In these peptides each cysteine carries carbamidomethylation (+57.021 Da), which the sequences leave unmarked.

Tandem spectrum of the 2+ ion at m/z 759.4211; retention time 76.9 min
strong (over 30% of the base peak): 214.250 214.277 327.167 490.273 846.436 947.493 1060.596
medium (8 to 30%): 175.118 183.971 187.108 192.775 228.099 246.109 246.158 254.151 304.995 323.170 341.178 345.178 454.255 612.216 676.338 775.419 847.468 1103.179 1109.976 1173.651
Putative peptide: VSGTILTAVADLMAR
Conf.: 99%
Molecular formula: C65H116N18O21S
Source protein: Sulfite reductase [ferredoxin] (sir, P9WJ03)
Location: 353-367
Organism: Mycobacterium tuberculosis
Residues whose order the peaks leave open: V1-S2, G3-T4, A10-D11, L12-M13
Fragment matches:
y1	175.12
y2	246.16
y4	490.27
y6	676.34
y7	775.42
y8	846.44
y9	947.49
y10	1060.60
y11	1173.65
b2	187.11
b4	345.18
b4-H2O	327.17
int(SGT-H2O)	228.10
int(SGT)	246.11

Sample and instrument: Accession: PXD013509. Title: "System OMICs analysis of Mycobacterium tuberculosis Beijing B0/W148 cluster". organism=Mycobacterium tuberculosis. The sample: material: cells; medium: Middlebrook 7H9 with OADC; extract: whole-cell lysate, in-gel trypsin digest. The protease used was trypsin. Measurements were performed with Q Exactive as the instrument.